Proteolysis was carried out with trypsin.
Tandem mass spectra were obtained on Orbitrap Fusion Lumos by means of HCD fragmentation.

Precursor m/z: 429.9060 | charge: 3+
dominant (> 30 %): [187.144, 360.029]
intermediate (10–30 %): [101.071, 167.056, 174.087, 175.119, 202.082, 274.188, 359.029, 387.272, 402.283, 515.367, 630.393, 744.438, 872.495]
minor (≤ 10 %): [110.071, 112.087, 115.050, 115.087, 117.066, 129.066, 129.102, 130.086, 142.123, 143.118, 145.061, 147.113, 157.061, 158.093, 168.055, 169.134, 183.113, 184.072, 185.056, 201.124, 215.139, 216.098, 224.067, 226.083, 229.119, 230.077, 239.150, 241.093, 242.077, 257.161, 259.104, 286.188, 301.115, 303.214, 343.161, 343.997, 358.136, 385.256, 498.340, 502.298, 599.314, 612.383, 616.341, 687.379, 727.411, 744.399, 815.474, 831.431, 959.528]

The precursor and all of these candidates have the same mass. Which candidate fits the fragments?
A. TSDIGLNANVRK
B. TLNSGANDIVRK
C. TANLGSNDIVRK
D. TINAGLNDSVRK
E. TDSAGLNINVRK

The answer is TLNSGANDIVRK, option B. b and y ions matched: 3 for A, 10 for B, 6 for C, 5 for D and 3 for E.

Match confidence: 0.99
Annotated peaks: y1 at 147.113 | y2 at 303.214 | y3 at 402.283 | y4 at 515.367 | y5 at 630.393 | y6 at 744.438 | y7 at 815.474 | y8 at 872.495 | y9 at 959.528 | b2 at 215.139 | y1-H2O at 129.102 | y1-NH3 at 130.086 | y2-NH3 at 286.188 | y3-NH3 at 385.256 | y4-NH3 at 498.340 | y5-H2O at 612.383 | y6-NH3 at 727.411 | a2 at 187.144 | int(SGA) at 216.098 | int(NSG-H2O) at 241.093 | int(NSG) at 259.104 | int(AND) at 301.115 | int(NDI) at 343.161 | int(GAND) at 358.136 | R-NH3 immonium at 112.087